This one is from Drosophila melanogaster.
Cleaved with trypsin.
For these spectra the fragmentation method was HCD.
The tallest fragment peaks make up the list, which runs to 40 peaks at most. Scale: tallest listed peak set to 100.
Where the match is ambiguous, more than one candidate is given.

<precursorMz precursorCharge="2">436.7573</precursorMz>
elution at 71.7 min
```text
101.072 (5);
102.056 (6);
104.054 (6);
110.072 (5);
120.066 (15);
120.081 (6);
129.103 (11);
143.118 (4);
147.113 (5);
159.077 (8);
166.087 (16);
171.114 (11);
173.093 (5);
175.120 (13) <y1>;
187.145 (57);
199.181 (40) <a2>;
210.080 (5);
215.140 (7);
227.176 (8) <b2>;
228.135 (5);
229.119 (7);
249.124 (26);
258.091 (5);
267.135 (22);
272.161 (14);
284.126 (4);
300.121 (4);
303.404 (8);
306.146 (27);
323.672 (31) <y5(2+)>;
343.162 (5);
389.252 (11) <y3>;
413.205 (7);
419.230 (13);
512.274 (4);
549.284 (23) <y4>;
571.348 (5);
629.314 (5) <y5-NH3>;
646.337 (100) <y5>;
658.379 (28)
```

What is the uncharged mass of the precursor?
871.500 Da, which is the difference m/z − 1.00728 multiplied by 2.

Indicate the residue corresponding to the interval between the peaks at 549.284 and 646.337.
Between the peaks lies a gap of 97.053, matching proline (P), for which the residue mass is 97.053.

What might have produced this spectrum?
* ILPC(cam)TLR | good

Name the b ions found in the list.
b2.